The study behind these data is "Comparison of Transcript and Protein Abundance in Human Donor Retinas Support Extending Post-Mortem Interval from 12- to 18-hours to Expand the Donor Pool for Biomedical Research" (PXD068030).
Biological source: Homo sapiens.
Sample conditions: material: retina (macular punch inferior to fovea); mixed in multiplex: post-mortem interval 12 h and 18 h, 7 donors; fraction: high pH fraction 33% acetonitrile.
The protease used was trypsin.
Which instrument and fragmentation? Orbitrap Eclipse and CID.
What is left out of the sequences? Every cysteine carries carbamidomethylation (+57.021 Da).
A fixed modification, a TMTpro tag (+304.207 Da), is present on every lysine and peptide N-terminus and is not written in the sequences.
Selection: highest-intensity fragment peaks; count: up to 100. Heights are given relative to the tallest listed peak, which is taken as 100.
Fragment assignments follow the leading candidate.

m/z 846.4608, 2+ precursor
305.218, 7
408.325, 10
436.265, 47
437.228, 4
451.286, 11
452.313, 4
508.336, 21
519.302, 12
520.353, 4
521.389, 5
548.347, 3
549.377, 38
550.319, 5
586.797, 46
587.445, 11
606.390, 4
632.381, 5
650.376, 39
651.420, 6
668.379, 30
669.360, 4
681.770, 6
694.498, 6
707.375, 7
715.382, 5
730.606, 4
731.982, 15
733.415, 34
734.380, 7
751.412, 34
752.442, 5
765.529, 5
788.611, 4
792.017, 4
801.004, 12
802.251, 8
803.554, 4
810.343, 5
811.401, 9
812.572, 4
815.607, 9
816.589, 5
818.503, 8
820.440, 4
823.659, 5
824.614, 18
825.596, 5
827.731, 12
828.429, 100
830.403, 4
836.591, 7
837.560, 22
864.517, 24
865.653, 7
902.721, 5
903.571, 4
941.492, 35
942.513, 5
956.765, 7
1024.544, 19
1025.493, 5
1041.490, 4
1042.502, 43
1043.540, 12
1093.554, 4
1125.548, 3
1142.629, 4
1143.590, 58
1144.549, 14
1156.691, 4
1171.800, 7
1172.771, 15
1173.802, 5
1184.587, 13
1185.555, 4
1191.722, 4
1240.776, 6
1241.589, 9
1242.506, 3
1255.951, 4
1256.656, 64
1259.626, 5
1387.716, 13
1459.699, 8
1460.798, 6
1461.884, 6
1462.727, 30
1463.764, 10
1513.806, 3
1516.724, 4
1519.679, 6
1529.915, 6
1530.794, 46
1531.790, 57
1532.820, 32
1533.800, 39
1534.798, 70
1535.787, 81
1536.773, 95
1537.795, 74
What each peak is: y4 (828.43); y8 (1256.66); y7 (1143.59); b1 (436.27); y6 (1042.50); b3 (650.38); y5 (941.49); b4 (751.41); b4-H2O (733.42); y3 (668.38); b5 (864.52); y2 (508.34); b6 (1024.54); b7 (1184.59); y4-NH3 (811.40); b8 (1241.59); tag ion (305.22); b3-H2O (632.38); y6-NH3 (1025.49); y7-H2O (1125.55)
Proposed peptide: MLTTICCGK, confident
Chemical formula: C59[13C]14H128N14[15N]4O20S3
Error: +0.3 ppm
Matched intensity: 36%
Source protein: Rhodopsin (RHO, P08100)
Residues: 317-325
Taxon: Homo sapiens
Observed mass: 1690.907 Da
Residues whose order the peaks leave open: none